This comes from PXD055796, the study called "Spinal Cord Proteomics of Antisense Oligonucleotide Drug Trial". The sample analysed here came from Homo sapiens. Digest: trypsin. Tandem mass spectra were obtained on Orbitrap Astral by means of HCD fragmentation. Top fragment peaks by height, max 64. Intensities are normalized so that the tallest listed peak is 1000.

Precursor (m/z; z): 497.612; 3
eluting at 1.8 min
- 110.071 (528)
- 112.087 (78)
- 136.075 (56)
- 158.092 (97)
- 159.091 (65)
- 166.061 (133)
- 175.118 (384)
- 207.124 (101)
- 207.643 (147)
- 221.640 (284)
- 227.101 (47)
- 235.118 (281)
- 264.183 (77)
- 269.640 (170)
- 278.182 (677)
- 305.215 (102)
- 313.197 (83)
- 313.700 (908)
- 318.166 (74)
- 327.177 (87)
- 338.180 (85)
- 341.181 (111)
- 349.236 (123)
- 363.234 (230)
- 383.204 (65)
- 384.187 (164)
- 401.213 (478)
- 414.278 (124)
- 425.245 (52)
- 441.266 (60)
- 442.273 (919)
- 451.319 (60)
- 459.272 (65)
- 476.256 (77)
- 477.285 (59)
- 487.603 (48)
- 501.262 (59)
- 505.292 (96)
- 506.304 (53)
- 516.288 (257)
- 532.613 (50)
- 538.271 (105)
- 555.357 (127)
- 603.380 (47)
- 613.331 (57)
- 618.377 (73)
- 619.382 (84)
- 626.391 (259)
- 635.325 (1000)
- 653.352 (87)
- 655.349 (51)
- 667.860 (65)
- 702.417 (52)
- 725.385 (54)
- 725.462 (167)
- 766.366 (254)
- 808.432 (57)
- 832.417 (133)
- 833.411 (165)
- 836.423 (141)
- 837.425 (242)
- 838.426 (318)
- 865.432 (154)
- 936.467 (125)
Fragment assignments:
H immonium: 110.07
R-NH3 immonium: 112.09
y1-NH3: 158.09
y1: 175.12
int(PH-CO): 207.12
b1 2+: 221.64
int(PE): 227.10
int(PH): 235.12
y4 2+: 269.64
b2 2+: 278.18
cleaved tag: 305.22
b3 2+: 313.70
y5 2+: 318.17
b4 2+: 363.23
y3-H2O: 383.20
y3-NH3: 384.19
y3: 401.21
a1: 414.28
b1: 442.27
b6 2+: 477.29
y4: 538.27
b2: 555.36
b3: 626.39
y5: 635.33
b4: 725.46
y6: 766.37
y7: 865.43
y8: 936.47
Putative IDs:
#1 [+304.2071]-HLAVMPHPER 99%
Modified residues: a TMTpro tag on the N-terminus; Bond coverage: 8 of 9; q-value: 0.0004; Protein: Phosphoribosylformylglycinamidine synthase (PFAS, O15067); Protein's organism: Homo sapiens